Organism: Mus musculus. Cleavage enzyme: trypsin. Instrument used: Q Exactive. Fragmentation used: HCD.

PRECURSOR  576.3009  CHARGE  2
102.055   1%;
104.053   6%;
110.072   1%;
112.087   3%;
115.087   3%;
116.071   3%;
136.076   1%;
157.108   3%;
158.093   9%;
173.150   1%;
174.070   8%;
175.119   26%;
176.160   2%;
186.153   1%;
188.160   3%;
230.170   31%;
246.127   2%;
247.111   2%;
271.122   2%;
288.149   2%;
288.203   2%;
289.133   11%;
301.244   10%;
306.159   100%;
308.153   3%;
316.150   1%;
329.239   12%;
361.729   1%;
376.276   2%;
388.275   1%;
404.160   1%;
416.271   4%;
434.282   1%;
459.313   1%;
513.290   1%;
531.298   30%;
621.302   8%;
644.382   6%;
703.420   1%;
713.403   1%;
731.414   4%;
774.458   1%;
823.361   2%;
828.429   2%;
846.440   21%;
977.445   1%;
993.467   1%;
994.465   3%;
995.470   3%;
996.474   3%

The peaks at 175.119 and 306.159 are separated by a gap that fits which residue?
The gap comes to 131.040. The residue that fits is methionine (M), residue mass 131.040.

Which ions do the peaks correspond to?
| m/z | ion |
|---|---|
| 175.119 | y1 +R |
| 306.159 | y2 +M |
| 621.302 | y5 +LSD |
| 823.361 | y7 +SD |
| 329.239 | b1 +[+229.1629]-V |
| 416.271 | b2 +S |
| 531.298 | b3 +D |
| 644.382 | b4 +L |
| 731.414 | b5 +S |
| 846.440 | b6 +D |
| 157.108 | y1-18 |
| 158.093 | y1-17 |
| 288.149 | y2-18 |
| 289.133 | y2-17 |
| 404.160 | y3-17 |
| 513.290 | b3-18 |
| 713.403 | b5-18 |
| 828.429 | b6-18 |
| 301.244 | a1 |
| 388.275 | a2 |
| 703.420 | a5 |
| 316.150 | internal SDL |
| 104.053 | Imm-M |
| 112.087 | Imm-R-17 |
| 230.170 | whole tag |

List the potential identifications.
[+229.1629]-VSDLSDMR
Confidence: high, 99%

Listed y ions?
y1, y2, y5 and y7.

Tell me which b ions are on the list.
b1, b2, b3, b4, b5 and b6.